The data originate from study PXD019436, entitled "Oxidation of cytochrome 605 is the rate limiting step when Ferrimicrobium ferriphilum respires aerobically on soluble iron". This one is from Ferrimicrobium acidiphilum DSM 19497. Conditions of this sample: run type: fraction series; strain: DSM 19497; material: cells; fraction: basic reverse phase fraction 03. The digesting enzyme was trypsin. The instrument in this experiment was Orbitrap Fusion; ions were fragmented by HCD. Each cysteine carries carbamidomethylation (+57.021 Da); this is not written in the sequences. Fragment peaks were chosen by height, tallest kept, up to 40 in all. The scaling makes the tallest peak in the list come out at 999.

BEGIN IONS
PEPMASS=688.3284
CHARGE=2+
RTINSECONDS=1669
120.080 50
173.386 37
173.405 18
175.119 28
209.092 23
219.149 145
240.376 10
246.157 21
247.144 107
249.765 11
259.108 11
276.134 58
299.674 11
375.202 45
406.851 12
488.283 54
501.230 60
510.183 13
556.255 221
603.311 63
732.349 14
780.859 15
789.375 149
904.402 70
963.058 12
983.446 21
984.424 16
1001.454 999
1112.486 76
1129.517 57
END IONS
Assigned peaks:
- 175.119: y1
- 246.157: y2
- 488.283: y4
- 603.311: y5
- 732.349: y6
- 789.375: y7
- 904.402: y8
- 1001.454: y9
- 501.230: y9(2+)
- 1129.517: y10
- 247.144: b2
- 375.202: b3
- 983.446: y9-18
- 984.424: y9-17
- 556.255: y10-18(2+)
- 1112.486: b10-18
- 219.149: a2
- 276.134: int(FQ)
- 120.080: imm(F)
Peptide matches:
1. VFQPDGEDEIAR	almost certain, 99%
PTMs: none; Calculated mass: 1374.6416 Da; Precursor error: +0.5 ppm; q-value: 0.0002; Species: Ferrimicrobium acidiphilum; Observed mass: 1374.642 Da; Residues the ladder does not order: V1-F2, E9-I10